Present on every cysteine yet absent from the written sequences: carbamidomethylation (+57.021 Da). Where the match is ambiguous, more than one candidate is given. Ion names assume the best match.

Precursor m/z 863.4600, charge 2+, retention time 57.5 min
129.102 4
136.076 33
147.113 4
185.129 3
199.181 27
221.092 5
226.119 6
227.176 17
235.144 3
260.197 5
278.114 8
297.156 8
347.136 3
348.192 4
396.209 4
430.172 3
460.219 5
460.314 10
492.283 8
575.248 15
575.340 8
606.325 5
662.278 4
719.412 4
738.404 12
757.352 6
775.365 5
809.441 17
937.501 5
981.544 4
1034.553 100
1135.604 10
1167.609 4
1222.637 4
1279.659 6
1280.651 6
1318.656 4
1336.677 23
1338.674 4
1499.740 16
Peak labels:
ion	m/z
y1 +K	147.11
y2 +L	260.20
y4 +SI	460.31
y5 +D	575.34
y6 +Y	738.40
y7 +A	809.44
y8 +Q	937.50
y9 +P	1034.55
y10 +T	1135.60
y11 +S	1222.64
y12 +G	1279.66
y13 +G	1336.68
y14 +Y	1499.74
b2 +LL	227.18
y1-H2O	129.10
y13-H2O	1318.66
a2	199.18
int. YG	221.09
int. PQ	226.12
int. YGG	278.11
int. PQA	297.16
int. PQAY	460.22
int. PQAYD	575.25
int. PQAYDS	662.28
Imm-Y	136.08
Interpretation: LLYGGSTPQAYDSILK
Confidence: confident
Modified residues: none; Error: +4.0 ppm; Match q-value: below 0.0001; Neutral mass: 1724.905 Da; Stretches of unproven order: S13-I14
Probable second peptide in the scan: IAYVNGEYVINPTFK (2+), giving b2 185.13, b3 348.19, y4 492.28, y5 606.33, y6 719.41, y8 981.54, y10 1167.61

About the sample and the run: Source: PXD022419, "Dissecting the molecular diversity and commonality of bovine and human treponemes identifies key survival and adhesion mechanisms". Recorded for this sample: organism: Treponema phagedenis; material: cell pellet. Proteins were digested with trypsin. Instrument | Q Exactive.